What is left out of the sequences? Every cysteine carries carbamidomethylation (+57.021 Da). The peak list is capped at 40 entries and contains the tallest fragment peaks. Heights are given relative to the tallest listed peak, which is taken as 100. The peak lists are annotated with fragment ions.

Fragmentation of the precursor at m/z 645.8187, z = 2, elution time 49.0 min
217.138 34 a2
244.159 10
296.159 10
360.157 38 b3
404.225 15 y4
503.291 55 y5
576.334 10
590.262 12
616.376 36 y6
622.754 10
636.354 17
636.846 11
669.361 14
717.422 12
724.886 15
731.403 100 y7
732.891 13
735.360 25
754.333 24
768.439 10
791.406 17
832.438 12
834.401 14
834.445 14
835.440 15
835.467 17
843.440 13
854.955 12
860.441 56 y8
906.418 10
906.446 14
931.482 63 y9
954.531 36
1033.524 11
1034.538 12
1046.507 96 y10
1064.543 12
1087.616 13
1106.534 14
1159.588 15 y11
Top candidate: MLDAEDIVGTAR
Estimated confidence: 99%
Modifications: none
Precursor mass error: -4.4 ppm
Share of listed intensity explained: 54%

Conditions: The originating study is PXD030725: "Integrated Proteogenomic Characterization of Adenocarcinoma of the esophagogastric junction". Biological source: Homo sapiens. The proteins had been digested by trypsin. Mass spectrometer: autoflex.